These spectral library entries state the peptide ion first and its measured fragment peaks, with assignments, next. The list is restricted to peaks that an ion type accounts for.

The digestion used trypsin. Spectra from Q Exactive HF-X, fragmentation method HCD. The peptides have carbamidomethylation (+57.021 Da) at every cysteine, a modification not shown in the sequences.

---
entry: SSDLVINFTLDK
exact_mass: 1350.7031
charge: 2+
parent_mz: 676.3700
ms2:
  - mz: 120.083
    ab: 12
    label: "imm(F)"
  - mz: 129.104
    ab: 19
    label: "y(1)-H2O"
  - mz: 130.088
    ab: 16
    label: "y(1)-NH3"
  - mz: 147.078
    ab: 17
    label: "a(2)"
  - mz: 147.115
    ab: 34
    label: "y(1)"
  - mz: 157.063
    ab: 12
    label: "b(2)-H2O"
  - mz: 175.074
    ab: 16
    label: "b(2)"
  - mz: 200.142
    ab: 10
    label: "IN-CO internal"
  - mz: 201.126
    ab: 17
    label: "DL-CO internal"
  - mz: 215.142
    ab: 9
    label: "TL internal"
  - mz: 228.137
    ab: 9
    label: "IN internal"
  - mz: 229.121
    ab: 15
    label: "DL internal"
  - mz: 262.145
    ab: 11
    label: "y(2)"
  - mz: 272.091
    ab: 38
    label: "b(3)-H2O"
  - mz: 290.102
    ab: 100
    label: "b(3)"
  - mz: 403.188
    ab: 42
    label: "b(4)"
  - mz: 474.264
    ab: 12
    label: "a(5)"
  - mz: 476.278
    ab: 16
    label: "y(4)"
  - mz: 502.257
    ab: 18
    label: "b(5)"
  - mz: 606.316
    ab: 23
    label: "y(5)-NH3"
  - mz: 623.352
    ab: 13
    label: "y(5)"
  - mz: 737.393
    ab: 38
    label: "y(6)"
  - mz: 850.477
    ab: 94
    label: "y(7)"
  - mz: 949.548
    ab: 51
    label: "y(8)"
  - mz: 1062.633
    ab: 11
    label: "y(9)"
  - mz: 1090.595
    ab: 26
    label: "b(10)"
  - mz: 1177.664
    ab: 11
    label: "y(10)"
Probability: 0.99

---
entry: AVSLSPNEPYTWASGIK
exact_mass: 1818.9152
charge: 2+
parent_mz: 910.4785
ms2:
  - mz: 129.104
    ab: 11
    label: "y(1)-H2O"
  - mz: 130.088
    ab: 5
    label: "y(1)-NH3"
  - mz: 136.078
    ab: 9
    label: "imm(Y)"
  - mz: 143.120
    ab: 22
    label: "a(2)"
  - mz: 147.115
    ab: 14
    label: "y(1)"
  - mz: 171.115
    ab: 26
    label: "b(2)"
  - mz: 173.131
    ab: 12
    label: "SL-CO internal"
  - mz: 201.126
    ab: 18
    label: "SL internal"
  - mz: 212.106
    ab: 14
    label: "PN internal"
  - mz: 240.138
    ab: 31
    label: "b(3)-H2O"
  - mz: 247.112
    ab: 7
    label: "YT-H2O internal"
  - mz: 258.148
    ab: 42
    label: "b(3)"
  - mz: 265.122
    ab: 6
    label: "YT internal"
  - mz: 270.149
    ab: 9
    label: "SLS-H2O internal"
  - mz: 288.160
    ab: 26
    label: "SLS internal"
  - mz: 317.224
    ab: 5
    label: "y(3)"
  - mz: 341.150
    ab: 20
    label: "PNE internal"
  - mz: 343.238
    ab: 7
    label: "a(4)"
  - mz: 353.223
    ab: 24
    label: "b(4)-H2O"
  - mz: 371.235
    ab: 8
    label: "b(4)"
  - mz: 404.257
    ab: 11
    label: "y(4)"
  - mz: 428.184
    ab: 11
    label: "SPNE internal"
  - mz: 430.273
    ab: 8
    label: "a(5)"
  - mz: 440.257
    ab: 11
    label: "b(5)-H2O"
  - mz: 458.267
    ab: 17
    label: "b(5)"
  - mz: 475.295
    ab: 12
    label: "y(5)"
  - mz: 661.377
    ab: 11
    label: "y(6)"
  - mz: 673.336
    ab: 5
    label: "y(12)-NH3^2"
  - mz: 681.847
    ab: 41
    label: "y(12)^2"
  - mz: 725.365
    ab: 14
    label: "y(13)^2"
  - mz: 762.427
    ab: 12
    label: "y(7)"
  - mz: 1022.544
    ab: 67
    label: "y(9)"
  - mz: 1151.588
    ab: 13
    label: "y(10)"
  - mz: 1265.636
    ab: 11
    label: "y(11)"
  - mz: 1362.687
    ab: 100
    label: "y(12)"
  - mz: 1449.721
    ab: 30
    label: "y(13)"
Probability: 0.99

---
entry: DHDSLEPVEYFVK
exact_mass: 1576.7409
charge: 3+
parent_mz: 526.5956
ms2:
  - mz: 102.057
    ab: 83
    label: "imm(E)"
  - mz: 120.083
    ab: 31
    label: "imm(F)"
  - mz: 129.104
    ab: 21
    label: "y(1)-H2O"
  - mz: 130.088
    ab: 19
    label: "y(1)-NH3"
  - mz: 147.115
    ab: 39
    label: "y(1)"
  - mz: 197.131
    ab: 54
    label: "y(3)^2"
  - mz: 246.184
    ab: 31
    label: "y(2)"
  - mz: 253.096
    ab: 69
    label: "b(2)"
  - mz: 326.177
    ab: 29
    label: "EPV internal"
  - mz: 368.124
    ab: 51
    label: "b(3)"
  - mz: 437.147
    ab: 43
    label: "b(4)-H2O"
  - mz: 440.188
    ab: 22
    label: "EYF internal"
  - mz: 441.248
    ab: 82
    label: "y(7)^2"
  - mz: 455.158
    ab: 92
    label: "b(4)"
  - mz: 540.247
    ab: 29
    label: "a(5)"
  - mz: 550.233
    ab: 63
    label: "b(5)-H2O"
  - mz: 556.322
    ab: 39
    label: "y(4)"
  - mz: 568.243
    ab: 73
    label: "b(5)"
  - mz: 685.364
    ab: 92
    label: "y(5)"
  - mz: 697.287
    ab: 100
    label: "b(6)"
  - mz: 784.436
    ab: 40
    label: "y(6)"
  - mz: 881.497
    ab: 85
    label: "y(7)"
Probability: 0.99

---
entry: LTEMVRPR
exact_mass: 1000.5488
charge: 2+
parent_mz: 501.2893
ms2:
  - mz: 102.057
    ab: 29
    label: "imm(E)"
  - mz: 112.089
    ab: 16
    label: "imm(R-NH3)"
  - mz: 175.122
    ab: 58
    label: "y(1)"
  - mz: 187.147
    ab: 80
    label: "a(2)"
  - mz: 197.131
    ab: 49
    label: "b(2)-H2O"
  - mz: 215.143
    ab: 53
    label: "b(2)"
  - mz: 231.101
    ab: 16
    label: "TE internal"
  - mz: 255.148
    ab: 10
    label: "y(2)-NH3"
  - mz: 272.175
    ab: 70
    label: "y(2)"
  - mz: 326.175
    ab: 28
    label: "b(3)-H2O"
  - mz: 329.699
    ab: 67
    label: "y(5)^2"
  - mz: 344.187
    ab: 25
    label: "b(3)"
  - mz: 394.222
    ab: 41
    label: "y(6)^2"
  - mz: 411.253
    ab: 22
    label: "y(3)-NH3"
  - mz: 428.279
    ab: 15
    label: "y(3)"
  - mz: 436.232
    ab: 9
    label: "y(7)-NH3^2"
  - mz: 444.746
    ab: 100
    label: "y(7)^2"
  - mz: 492.285
    ab: 76
    label: "precursor-H2O^2"
  - mz: 510.321
    ab: 33
    label: "y(4)-NH3"
  - mz: 527.351
    ab: 16
    label: "y(4)"
  - mz: 641.365
    ab: 49
    label: "y(5)-NH3"
  - mz: 658.393
    ab: 26
    label: "y(5)"
  - mz: 730.406
    ab: 17
    label: "b(6)"
  - mz: 769.425
    ab: 10
    label: "y(6)-H2O"
  - mz: 770.409
    ab: 74
    label: "y(6)-NH3"
  - mz: 787.432
    ab: 49
    label: "y(6)"
  - mz: 871.456
    ab: 44
    label: "y(7)-NH3"
  - mz: 888.484
    ab: 39
    label: "y(7)"
Probability: 0.99